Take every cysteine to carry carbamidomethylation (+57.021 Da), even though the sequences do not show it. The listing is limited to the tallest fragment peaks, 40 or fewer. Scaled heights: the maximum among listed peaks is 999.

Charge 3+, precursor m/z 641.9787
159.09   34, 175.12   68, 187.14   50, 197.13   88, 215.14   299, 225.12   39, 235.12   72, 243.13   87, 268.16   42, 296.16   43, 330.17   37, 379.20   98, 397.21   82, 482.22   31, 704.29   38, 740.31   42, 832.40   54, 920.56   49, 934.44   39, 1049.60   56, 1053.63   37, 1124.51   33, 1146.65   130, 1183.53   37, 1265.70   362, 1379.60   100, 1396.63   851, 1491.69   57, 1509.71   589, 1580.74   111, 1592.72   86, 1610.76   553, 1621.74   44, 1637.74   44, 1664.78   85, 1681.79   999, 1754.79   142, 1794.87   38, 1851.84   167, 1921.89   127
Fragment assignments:
ion	m/z
y1 +R	175.12
y3 +FC	482.22
y5 +EE	740.31
y8 +IRD	1124.51
y11 +NGT	1396.63
y12 +L	1509.71
y13 +T	1610.76
y14 +A	1681.79
y15 +L	1794.87
b2 +EL	243.13
y11-NH3	1379.60
y12-H2O	1491.69
y14-NH3	1664.78
y14-H2O++	832.40
b2-H2O	225.12
b3-H2O	296.16
b4-H2O	397.21
a2	215.14
Proposed peptide: ELATLNGTIRDEEFCR (99%)
Molecular formula: C80H130N24O29S
Precursor mass error: -0.7 ppm
Bonds covered: 9 of 15
Precursor neutral mass: 1922.914 Da

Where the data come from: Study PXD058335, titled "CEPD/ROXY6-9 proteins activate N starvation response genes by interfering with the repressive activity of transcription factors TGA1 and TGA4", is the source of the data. Derived from Arabidopsis thaliana. Sample details: strain: Col-0; material: root; treatment: biotin 150 µM, 1 h; extract: streptavidin pull-down of biotinylated proteins. The proteins had been digested by trypsin. The spectra were recorded on Q Exactive HF. Fragment peaks have been charge-reduced to 1+ wherever their charge could be determined.